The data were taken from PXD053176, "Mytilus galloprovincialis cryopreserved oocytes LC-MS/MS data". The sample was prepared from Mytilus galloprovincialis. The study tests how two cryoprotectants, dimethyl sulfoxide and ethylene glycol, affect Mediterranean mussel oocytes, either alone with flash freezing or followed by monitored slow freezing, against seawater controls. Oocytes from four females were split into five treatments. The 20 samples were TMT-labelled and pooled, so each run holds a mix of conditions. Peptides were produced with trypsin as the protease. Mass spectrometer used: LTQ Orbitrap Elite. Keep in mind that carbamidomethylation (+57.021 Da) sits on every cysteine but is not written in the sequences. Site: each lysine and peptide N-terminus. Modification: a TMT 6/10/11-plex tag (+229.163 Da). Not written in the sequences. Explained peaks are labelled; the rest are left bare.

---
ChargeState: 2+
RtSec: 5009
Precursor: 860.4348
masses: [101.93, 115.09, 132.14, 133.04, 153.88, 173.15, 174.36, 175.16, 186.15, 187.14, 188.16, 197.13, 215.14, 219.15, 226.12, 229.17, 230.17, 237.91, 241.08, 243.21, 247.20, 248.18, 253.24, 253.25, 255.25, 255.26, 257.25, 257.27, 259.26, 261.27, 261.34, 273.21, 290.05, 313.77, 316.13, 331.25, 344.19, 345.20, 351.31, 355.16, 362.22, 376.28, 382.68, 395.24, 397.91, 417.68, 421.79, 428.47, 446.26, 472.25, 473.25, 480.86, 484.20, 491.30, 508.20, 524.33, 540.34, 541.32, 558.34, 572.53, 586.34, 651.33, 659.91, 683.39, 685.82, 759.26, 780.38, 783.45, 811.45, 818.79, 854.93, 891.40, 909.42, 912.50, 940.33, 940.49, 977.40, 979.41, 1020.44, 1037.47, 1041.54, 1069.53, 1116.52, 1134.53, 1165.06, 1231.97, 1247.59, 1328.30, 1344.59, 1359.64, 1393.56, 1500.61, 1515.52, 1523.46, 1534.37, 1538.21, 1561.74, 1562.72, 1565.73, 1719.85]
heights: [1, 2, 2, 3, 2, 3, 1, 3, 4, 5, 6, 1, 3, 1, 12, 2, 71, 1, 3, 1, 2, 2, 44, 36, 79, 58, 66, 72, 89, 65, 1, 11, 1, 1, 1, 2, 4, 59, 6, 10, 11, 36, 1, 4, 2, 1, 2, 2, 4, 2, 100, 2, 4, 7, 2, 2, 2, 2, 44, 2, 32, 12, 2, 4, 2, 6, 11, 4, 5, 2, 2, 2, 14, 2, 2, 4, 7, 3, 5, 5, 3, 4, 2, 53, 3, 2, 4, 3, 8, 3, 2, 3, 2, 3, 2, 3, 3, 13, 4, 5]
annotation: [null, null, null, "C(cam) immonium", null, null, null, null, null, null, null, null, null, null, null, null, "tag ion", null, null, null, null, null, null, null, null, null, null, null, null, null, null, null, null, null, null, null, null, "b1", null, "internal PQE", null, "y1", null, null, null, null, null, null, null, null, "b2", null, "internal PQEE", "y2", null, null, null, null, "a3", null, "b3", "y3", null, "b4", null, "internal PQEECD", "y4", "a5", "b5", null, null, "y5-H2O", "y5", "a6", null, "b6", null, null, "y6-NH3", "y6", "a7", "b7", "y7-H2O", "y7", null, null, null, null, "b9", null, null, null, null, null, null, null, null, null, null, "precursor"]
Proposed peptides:
#1 DQLPQEECDK - confident
Molecular formula: C66[13C]8H120N16[15N]2O26S; Calculated mass: 1718.8551 Da; Matched intensity: 42%; Bonds covered: 9 of 9; Residues the ladder does not order: none